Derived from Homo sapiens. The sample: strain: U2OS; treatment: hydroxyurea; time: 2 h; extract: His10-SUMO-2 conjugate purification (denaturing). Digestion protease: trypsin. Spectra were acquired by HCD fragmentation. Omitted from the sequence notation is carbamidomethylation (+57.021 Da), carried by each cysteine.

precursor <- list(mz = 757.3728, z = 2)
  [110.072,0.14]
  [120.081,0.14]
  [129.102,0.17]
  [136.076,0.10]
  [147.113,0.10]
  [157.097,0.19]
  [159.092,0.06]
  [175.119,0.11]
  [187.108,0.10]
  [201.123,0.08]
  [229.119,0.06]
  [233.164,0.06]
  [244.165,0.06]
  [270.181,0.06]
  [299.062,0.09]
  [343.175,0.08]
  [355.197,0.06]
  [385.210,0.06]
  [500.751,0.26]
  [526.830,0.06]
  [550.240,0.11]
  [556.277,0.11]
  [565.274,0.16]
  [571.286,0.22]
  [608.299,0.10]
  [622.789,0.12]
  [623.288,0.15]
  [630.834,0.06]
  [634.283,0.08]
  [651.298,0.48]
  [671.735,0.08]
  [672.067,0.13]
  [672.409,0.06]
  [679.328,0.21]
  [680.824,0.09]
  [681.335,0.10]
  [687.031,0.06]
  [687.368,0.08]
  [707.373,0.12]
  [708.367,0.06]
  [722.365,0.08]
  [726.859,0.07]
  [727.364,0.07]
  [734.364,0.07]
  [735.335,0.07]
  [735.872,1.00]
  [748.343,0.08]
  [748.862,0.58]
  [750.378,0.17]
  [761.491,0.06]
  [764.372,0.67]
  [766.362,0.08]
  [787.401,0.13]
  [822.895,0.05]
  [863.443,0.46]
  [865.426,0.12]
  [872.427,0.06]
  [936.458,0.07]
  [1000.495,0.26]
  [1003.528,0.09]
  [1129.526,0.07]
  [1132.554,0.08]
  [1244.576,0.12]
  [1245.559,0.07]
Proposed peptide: [+43.0058]-LLDEHVLTCTNR (99%)
Precursor mass error: -2.9 ppm; Share of listed intensity explained: 52%; Backbone bonds with an ion: 8 of 11; Protein's organism: Homo sapiens; Precursor neutral mass: 1512.731 Da
Assignments: 175.119: y1, 550.240: y4, 764.372: y6, 863.443: y7, 1000.495: y8, 500.751: y8++, 1129.526: y9, 565.274: y9++, 1244.576: y10, 622.789: y10++, 679.328: y11++, 157.097: b1, 270.181: b2, 385.210: b3, 651.298: b5, 750.378: b6, 556.277: y9-H2O++, 129.102: a1, 748.862: prec-NH3++, 201.123: internal LD-CO, 229.119: internal LD, 110.072: immonium H, 623.288: y10++ isotope